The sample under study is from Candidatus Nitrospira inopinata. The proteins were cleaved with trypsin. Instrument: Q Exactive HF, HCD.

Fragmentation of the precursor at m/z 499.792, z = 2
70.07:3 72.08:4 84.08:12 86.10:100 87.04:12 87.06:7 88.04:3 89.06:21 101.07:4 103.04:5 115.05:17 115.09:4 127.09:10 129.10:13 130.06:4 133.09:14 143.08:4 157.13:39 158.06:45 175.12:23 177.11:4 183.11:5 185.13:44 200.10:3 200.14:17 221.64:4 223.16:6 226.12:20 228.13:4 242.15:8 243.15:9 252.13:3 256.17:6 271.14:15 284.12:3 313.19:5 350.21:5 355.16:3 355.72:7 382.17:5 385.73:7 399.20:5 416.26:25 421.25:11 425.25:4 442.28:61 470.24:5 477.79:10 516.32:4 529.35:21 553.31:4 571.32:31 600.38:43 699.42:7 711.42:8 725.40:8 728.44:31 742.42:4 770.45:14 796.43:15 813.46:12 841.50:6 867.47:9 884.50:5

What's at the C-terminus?
The residue is arginine (R).

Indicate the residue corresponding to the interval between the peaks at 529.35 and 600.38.
With a residue mass of 71.04, alanine (A) matches the gap of 71.03.

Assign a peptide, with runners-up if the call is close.
  [+43.0058]-NIQALGAIR	90%

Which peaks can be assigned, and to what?
86.10 -> immonium L/I, 87.06 -> immonium N, 101.07 -> immonium Q, 130.06 -> a1, 158.06 -> b1, 175.12 -> y1, 242.15 -> internal-ALG, 243.15 -> a2, 271.14 -> b2, 313.19 -> internal-IQA, 382.17 -> b3-NH3, 399.20 -> b3, 416.26 -> y4, 470.24 -> b4, 529.35 -> y5, 600.38 -> y6, 711.42 -> y7-NH3, 728.44 -> y7